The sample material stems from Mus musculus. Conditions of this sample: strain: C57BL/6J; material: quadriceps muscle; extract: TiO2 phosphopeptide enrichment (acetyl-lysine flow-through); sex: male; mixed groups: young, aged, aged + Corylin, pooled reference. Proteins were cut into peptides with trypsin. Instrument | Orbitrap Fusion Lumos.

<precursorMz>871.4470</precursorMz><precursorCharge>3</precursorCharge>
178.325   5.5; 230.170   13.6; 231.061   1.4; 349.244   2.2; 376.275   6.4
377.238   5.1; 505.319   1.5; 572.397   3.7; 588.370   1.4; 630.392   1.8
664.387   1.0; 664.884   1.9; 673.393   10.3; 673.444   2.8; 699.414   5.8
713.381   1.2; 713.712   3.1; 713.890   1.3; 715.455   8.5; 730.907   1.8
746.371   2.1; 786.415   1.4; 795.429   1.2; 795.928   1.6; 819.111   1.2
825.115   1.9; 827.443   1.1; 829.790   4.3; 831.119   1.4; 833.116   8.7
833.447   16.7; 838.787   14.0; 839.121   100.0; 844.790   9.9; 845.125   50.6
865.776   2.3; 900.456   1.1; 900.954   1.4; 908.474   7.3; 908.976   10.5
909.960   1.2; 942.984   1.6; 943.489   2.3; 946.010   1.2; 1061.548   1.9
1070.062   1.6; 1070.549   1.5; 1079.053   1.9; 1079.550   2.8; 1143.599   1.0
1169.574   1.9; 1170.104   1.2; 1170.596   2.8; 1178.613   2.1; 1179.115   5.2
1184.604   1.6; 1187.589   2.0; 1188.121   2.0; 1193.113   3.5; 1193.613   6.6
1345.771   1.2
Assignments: y1 +K[+229.1629] 376.28 | y2 +E 505.32 | y4 +PL 715.46 | y9 1345.77 | y9++ 673.39 | y10++ +D 730.91 | y11++ +E 795.43 | y13++ +PE 908.47 | b1 +[+229.1629]-F 377.24 | b3 +PR 630.39 | y9-H2O++ 664.39 | y9-NH3++ 664.88 | y11-H2O++ 786.42 | y14-H3PO4++ 942.98 | b4-H3PO4 699.41 | b8-H3PO4 1169.57 | b13-H3PO4++ 900.46 | a1 349.24 | parent-H3PO4+++ 838.79 | parent-NH3+++ 865.78 | intact tag 230.17 | y11++ iso1 795.93 | b13-H3PO4++ iso1 900.95 | y13++ iso1 908.98 | y14-H3PO4++ iso1 943.49
Top hit: [+229.1629]-FPRS[+79.9663]PEEDQQAFRPLEK[+229.1629] [99%]
Modified residues: a TMT 6/10/11-plex tag on the N-terminus, phosphorylation on S4 and a TMT 6/10/11-plex tag on K17
Formula: C108[13C]8H181N28[15N]2O36P
Cleavages seen: 9 of 16
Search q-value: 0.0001
Source protein: Nestin (Nes, Q6P5H2)
Residues: 685-701
Taxon: Mus musculus
Precursor neutral mass: 2611.319 Da